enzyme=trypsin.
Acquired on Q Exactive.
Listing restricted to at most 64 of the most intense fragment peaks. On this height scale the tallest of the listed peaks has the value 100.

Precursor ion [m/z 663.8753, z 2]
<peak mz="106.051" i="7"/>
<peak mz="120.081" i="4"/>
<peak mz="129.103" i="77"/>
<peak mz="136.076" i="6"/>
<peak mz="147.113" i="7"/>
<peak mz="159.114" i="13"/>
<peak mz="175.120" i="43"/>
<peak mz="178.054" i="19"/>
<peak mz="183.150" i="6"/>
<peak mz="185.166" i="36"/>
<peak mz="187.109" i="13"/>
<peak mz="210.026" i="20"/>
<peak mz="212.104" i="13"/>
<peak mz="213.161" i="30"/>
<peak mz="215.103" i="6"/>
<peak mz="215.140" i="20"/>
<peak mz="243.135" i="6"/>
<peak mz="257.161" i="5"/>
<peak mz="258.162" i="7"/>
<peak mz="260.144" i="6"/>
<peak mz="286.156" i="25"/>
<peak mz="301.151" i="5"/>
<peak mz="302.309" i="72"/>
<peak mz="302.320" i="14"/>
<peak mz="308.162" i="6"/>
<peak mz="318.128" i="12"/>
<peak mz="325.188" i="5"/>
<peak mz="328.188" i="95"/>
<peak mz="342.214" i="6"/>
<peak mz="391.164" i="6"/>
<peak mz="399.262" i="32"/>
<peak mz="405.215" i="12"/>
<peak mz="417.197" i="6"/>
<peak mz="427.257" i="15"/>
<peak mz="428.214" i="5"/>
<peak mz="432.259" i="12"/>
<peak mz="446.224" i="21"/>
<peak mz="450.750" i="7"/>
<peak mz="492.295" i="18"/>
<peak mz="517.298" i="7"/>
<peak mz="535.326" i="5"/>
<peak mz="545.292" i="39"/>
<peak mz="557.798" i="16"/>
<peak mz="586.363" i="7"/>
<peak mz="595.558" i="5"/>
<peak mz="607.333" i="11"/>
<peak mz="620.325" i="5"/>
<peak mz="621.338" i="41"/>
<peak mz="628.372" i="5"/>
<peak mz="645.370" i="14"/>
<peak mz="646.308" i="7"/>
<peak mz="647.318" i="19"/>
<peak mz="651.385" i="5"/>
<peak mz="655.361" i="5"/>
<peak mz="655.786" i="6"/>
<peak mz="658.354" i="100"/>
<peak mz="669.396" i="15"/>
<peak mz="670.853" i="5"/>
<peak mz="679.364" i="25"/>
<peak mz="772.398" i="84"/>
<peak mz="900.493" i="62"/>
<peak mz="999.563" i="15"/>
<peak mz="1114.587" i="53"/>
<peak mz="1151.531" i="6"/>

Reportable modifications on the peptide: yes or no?
Nope.

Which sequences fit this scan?
IVDVKNPEASVR (prob. 99%)

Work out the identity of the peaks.
658.354 is y6 | 328.188 is b3 | 772.398 is y7 | 900.493 is y8 | 1114.587 is y10 | 175.120 is y1 | 185.166 is a2 | 399.262 is a4 | 213.161 is b2 | 557.798 is y10^2 | 427.257 is b4 | 669.396 is b6 | 999.563 is y9 | 159.114 is int SV-28 | 187.109 is int SV | 212.104 is int NP | 432.259 is y4 | 607.333 is y11^2 | 450.750 is y8^2 | 342.214 is int VKN | 215.103 is int VD | 655.361 is prec-17^2 | 257.161 is y2-17 | 651.385 is b6-18

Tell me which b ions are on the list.
b2, b3, b4 and b6.

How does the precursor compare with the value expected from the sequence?
Error in ppm: +4.3 (calculated m/z 663.8724).